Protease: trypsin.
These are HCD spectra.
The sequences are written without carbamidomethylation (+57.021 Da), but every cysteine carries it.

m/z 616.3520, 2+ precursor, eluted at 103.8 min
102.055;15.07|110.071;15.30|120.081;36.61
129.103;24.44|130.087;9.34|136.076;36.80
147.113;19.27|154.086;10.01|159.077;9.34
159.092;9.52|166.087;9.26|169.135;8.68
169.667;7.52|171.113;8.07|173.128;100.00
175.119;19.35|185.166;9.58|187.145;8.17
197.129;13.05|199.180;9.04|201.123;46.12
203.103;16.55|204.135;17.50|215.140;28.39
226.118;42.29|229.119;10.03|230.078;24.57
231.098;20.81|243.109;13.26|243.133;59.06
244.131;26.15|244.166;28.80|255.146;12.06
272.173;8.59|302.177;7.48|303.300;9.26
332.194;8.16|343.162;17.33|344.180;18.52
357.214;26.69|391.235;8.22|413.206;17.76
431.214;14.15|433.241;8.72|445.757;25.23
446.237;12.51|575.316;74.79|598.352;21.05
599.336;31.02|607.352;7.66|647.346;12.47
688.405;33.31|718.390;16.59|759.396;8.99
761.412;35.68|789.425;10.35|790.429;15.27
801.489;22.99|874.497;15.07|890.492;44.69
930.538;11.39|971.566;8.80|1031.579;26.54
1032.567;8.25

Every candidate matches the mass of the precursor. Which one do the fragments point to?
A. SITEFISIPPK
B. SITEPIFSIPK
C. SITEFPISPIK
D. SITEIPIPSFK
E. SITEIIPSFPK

E, SITEIIPSFPK.

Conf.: 99%
Labelled peaks:
| m/z | ion |
|---|---|
| 173.128 | a2 |
| 575.316 | y5 |
| 201.123 | b2 |
| 120.081 | immonium F |
| 688.405 | y6 |
| 244.166 | y2 |
| 1031.579 | y9 |
| 129.103 | y1-H2O |
| 801.489 | y7 |
| 147.113 | y1 |
| 344.180 | internal ITE |
| 413.206 | b4-H2O |
| 102.055 | immonium E |
| 431.214 | b4 |
| 930.538 | y8 |
| 130.087 | y1-NH3 |
| 391.235 | y3 |
| 607.352 | precursor-H2O 2+ |